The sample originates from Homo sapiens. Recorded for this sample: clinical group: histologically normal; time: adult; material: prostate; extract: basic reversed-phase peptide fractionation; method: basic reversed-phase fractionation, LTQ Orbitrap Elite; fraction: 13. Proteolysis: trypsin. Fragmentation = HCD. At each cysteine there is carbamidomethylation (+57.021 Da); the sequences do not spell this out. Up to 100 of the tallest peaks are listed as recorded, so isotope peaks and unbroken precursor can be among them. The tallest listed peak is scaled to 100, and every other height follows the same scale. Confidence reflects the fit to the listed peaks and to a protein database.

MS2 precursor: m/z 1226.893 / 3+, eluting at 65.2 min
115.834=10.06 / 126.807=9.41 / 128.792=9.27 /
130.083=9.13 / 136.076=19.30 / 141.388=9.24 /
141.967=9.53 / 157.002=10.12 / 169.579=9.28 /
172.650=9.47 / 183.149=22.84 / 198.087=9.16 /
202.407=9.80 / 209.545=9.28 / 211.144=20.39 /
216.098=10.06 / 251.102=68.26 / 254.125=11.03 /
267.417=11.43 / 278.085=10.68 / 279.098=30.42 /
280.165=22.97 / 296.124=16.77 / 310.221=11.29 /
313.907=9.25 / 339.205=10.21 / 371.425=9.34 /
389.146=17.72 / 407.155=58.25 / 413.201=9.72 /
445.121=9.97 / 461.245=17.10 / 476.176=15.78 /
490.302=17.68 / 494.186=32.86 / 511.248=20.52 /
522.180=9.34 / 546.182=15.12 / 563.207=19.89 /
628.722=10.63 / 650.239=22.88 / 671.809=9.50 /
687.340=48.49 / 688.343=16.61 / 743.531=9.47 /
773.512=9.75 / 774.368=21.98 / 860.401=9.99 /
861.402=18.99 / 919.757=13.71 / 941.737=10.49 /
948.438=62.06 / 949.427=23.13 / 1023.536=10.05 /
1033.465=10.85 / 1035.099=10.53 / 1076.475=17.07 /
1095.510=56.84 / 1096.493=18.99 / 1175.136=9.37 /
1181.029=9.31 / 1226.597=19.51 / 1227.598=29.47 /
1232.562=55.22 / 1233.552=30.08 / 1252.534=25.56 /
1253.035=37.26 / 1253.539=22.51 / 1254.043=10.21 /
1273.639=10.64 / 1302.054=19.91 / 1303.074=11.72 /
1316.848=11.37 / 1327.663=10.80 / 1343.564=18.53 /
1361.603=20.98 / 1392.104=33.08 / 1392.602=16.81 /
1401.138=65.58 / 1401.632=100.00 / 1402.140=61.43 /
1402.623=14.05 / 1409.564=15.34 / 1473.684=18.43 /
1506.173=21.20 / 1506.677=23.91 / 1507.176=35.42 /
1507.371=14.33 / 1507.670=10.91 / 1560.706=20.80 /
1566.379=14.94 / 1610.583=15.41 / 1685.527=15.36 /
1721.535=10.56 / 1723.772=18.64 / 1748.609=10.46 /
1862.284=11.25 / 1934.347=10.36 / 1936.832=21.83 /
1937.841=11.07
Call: N(+0.98)YQSSSPLPTVGSSYSSPDYSLQHFSSSPESQAR (85%); anything else (15%)
PTMs: deamidation on N1
Chemical formula: C158H232N42O60
Calculated monoisotopic mass: 3677.6394 Da
Intensity explained: 60%
Organism: Homo sapiens
Stretches of unproven order: N1-Y2, P7-L8, P9-T10, S13-D19, L22-H24, P29-E30, S31-R34
Fragment ions: y4+ at 461.245 | y6+ at 687.340 | y7+ at 774.368 | y8+ at 861.402 | y9+ at 948.438 | y10+ at 1095.510 | y13+ at 1473.684 | y14+ at 1560.706 | y15+ at 1723.772 | y23++ at 1252.534 | y26++ at 1401.138 | y28++ at 1506.173 | b2+ at 279.098 | b3+ at 407.155 | b4+ at 494.186 | b10+ at 1076.475 | b12+ at 1232.562 | y12-H2O++ at 671.809 | y26-H2O++ at 1392.104 | b3-H2O+ at 389.146 | b4-H2O+ at 476.176 | b5-H2O+ at 563.207 | b6-H2O+ at 650.239 | a2+ at 251.102 | PL-CO internal at 183.149 | QS-H2O internal at 198.087 | PL internal at 211.144 | QS internal at 216.098 | imm(Y) at 136.076 | y6+ 13C at 688.343 | y23++ 13C at 1253.035 | y23++ 13C2 at 1253.539 | y23++ 13C3 at 1254.043 | y26-H2O++ 13C at 1392.602 | y26++ 13C at 1401.632 | y26++ 13C2 at 1402.140 | y28++ 13C at 1506.677 | y28++ 13C2 at 1507.176 | y28++ 13C3 at 1507.670